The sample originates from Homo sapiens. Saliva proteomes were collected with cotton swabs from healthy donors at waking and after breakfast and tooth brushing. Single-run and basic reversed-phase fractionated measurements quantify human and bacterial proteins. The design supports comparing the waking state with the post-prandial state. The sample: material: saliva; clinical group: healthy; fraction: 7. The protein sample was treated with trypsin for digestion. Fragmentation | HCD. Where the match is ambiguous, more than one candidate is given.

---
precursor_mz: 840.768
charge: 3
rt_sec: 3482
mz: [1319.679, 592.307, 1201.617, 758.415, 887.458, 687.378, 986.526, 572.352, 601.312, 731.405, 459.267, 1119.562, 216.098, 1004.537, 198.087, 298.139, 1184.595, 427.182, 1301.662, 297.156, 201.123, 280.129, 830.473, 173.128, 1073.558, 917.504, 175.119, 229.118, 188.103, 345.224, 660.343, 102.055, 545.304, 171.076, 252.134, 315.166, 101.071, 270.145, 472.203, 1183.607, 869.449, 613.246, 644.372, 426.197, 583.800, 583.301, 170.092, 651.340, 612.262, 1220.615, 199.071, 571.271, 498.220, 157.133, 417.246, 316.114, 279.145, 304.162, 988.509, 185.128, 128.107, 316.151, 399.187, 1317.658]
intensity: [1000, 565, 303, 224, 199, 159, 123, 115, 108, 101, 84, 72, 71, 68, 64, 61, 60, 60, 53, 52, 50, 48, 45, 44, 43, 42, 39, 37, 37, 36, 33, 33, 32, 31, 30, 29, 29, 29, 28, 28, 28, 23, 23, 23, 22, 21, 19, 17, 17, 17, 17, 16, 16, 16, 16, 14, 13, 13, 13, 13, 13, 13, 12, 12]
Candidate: LKYENELC(cam)LRQSVEADINGLR (confidence 0.99)
Mods: carbamidomethylation on C8
Formula: C107H178N32O36S
Calculated monoisotopic mass: 2519.2802 Da
Cleavages seen: 10 of 20
Organism: Homo sapiens
Observed mass: 2519.282 Da
Matched peaks:
- 101.071: imm. Q
- 102.055: imm. E
- 175.119: y1
- 188.103: QS-28 internal
- 198.087: QS-18 internal
- 201.123: VE-28 internal
- 216.098: QS internal
- 229.118: VE internal
- 297.156: QSV-18 internal
- 298.139: SVE-18 internal
- 315.166: QSV internal
- 316.114: EAD internal
- 316.151: SVE internal
- 345.224: y3
- 459.267: y4
- 572.352: y5
- 592.307: y11-18(2+)
- 601.312: y11(2+)
- 651.340: b10-18(2+)
- 660.343: b10(2+)
- 687.378: y6
- 758.415: y7
- 869.449: y8-18
- 887.458: y8
- 986.526: y9
- 1073.558: y10
- 1183.607: y11-18
- 1184.595: y11-17
- 1201.617: y11
- 1301.662: b10-18
- 1319.679: b10